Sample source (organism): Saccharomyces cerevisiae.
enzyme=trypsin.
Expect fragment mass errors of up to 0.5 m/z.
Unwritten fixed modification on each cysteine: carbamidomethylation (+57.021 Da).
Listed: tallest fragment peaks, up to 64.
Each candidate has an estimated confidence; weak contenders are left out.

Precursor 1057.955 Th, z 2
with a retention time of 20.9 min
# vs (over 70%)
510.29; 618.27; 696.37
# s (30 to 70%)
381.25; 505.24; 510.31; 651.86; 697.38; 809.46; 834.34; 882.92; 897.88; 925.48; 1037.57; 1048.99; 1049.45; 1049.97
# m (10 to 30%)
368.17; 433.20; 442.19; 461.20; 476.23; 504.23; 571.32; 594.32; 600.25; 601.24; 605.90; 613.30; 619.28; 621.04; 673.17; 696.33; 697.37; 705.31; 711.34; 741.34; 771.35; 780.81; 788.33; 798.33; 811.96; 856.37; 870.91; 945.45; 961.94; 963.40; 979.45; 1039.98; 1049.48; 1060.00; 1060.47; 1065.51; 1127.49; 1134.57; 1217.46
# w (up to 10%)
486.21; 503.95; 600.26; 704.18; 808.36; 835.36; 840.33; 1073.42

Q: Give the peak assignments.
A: {"381.25": "y(3)+", "476.23": "a(5)+", "486.21": "b(5)-H2O+", "504.23": "b(5)+", "510.29": "y(4)+", "600.25": "b(6)-H2O+", "618.27": "b(6)+", "619.28": "b(6)+ iso1", "696.37": "y(5)+", "697.37": "y(5)+ iso1", "705.31": "b(7)+", "809.46": "y(6)+", "834.34": "b(8)+", "835.36": "b(8)+ iso1", "870.91": "y(14)++", "945.45": "b(9)-H2O+", "963.40": "b(9)+", "1037.57": "y(8)+", "1048.99": "precursor-H2O++", "1060.47": "b(10)-H2O+", "1134.57": "y(9)-H2O+"}

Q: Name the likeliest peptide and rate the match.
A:
1. ASSEENSEEDIDIWESFK (almost certain, 99%)

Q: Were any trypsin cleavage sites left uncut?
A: No, none.

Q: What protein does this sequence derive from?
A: Uncharacterized SVF1-like protein YLR225C (YLR225C, Q05948), residues 107 to 124.

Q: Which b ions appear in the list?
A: b5, b6, b7, b8 and b9.

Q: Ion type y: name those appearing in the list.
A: y3, y4, y5, y6, y8 and y14.